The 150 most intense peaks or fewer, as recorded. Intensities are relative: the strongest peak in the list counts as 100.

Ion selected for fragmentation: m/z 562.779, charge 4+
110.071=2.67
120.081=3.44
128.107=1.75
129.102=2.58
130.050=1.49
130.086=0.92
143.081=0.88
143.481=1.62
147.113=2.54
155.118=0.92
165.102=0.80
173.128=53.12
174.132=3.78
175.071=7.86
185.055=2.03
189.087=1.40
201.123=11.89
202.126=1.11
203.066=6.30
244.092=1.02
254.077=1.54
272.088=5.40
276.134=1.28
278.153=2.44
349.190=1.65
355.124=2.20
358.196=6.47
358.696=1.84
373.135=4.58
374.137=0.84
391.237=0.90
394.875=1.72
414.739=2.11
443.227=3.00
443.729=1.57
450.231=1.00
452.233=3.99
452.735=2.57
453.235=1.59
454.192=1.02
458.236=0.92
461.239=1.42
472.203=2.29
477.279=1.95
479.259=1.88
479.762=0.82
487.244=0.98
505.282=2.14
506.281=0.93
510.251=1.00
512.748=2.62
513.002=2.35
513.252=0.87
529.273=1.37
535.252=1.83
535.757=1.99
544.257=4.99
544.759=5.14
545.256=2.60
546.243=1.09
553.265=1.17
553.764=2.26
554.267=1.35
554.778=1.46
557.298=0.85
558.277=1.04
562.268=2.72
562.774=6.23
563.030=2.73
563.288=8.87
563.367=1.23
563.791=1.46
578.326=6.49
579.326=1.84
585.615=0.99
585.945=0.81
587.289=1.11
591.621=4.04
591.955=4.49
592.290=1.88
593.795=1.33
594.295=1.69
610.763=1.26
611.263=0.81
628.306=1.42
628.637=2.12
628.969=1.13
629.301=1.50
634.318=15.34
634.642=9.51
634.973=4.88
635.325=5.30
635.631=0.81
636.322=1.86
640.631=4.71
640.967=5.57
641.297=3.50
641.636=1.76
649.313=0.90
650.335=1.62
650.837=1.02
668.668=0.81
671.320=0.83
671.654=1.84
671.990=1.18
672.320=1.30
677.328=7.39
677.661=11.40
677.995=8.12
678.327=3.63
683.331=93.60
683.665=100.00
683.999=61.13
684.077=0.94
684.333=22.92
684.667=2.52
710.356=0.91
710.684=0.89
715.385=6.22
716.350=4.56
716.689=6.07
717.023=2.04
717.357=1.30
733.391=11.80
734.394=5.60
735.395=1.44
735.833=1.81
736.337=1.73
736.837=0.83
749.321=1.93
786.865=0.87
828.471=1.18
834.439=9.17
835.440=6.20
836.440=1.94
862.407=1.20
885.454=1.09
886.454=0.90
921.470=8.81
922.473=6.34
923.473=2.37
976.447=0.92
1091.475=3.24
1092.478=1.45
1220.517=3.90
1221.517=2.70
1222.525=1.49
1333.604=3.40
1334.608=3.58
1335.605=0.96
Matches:
- TVFQSRDDINDEIHTSSRK - high
PTMs: none | Molecular formula: C93H150N30O35 | Calculated mass: 2247.0880 Da | Backbone bonds with an ion: 11 of 18 | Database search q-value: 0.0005 | Taxon: Caenorhabditis elegans | Residues the ladder does not order: F3-Q4, S5-D8, N10-D11, S16-R18
Marked peaks: H immonium at 110.071, F immonium at 120.081, y1-H2O at 129.102, y1-NH3 at 130.086, y1 at 147.113, a2 at 173.128, a2+i at 174.132, internal-SS at 175.071, internal-TS at 189.087, b2 at 201.123, b2+i at 202.126, internal-FQ at 276.134, y6-H2O^2 at 349.190, y6^2 at 358.196, y6^2+i at 358.696, y7^2 at 414.739, b4-H2O at 458.236, internal-INDE at 472.203, y4 at 477.279, y8^2 at 479.259, y8^2+i at 479.762, y17^4 at 512.748, y17^4+i at 513.002, y17^4+2i at 513.252, precursor-H2O^4 at 558.277, y5 at 578.326, y5+i at 579.326, y15^3 at 591.621, y15^3+i at 591.955, y15^3+2i at 592.290, y10^2 at 593.795, y10^2+i at 594.295, y11^2 at 650.335, y11^2+i at 650.837, y17^3 at 683.331, y17^3+i at 683.665, y17^3+2i at 683.999, y17^3+3i at 684.333, y6 at 715.385, y18^3 at 716.350, y18^3+i at 716.689, y18^3+2i at 717.023, y18^3+3i at 717.357, y7 at 828.471

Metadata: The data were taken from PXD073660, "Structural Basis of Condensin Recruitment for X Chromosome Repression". Source organism: Caenorhabditis elegans. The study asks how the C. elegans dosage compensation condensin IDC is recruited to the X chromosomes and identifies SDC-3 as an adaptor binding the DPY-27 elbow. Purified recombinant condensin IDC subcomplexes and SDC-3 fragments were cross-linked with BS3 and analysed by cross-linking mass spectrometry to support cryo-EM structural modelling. The sample: treatment: BS3 cross-linking; dose: 0.5 mM BS3; extract: in-gel trypsin digest of cross-linked bands. Proteins were proteolysed with trypsin. Note that the instrument was Orbitrap Ascend.